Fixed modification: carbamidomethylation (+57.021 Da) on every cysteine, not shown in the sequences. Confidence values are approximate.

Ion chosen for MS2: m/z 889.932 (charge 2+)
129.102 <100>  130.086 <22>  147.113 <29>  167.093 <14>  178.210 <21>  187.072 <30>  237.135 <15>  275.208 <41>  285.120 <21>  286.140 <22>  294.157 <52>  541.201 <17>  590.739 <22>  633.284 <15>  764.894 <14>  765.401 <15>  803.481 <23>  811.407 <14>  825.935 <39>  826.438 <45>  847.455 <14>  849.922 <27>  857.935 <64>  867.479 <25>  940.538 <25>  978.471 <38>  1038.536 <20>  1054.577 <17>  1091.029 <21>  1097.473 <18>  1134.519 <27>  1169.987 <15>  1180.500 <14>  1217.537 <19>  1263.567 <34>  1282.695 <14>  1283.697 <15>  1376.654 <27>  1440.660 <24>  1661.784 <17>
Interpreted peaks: nothing assigned
Top candidate: unassigned

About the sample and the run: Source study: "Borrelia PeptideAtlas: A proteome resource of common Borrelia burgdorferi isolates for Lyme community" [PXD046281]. The sample analysed here came from Borreliella burgdorferi. Experimental condition: run type: fraction series; strain: B31-5A4; extract: total proteome, high pH reversed-phase fractionation; fraction: fraction 8.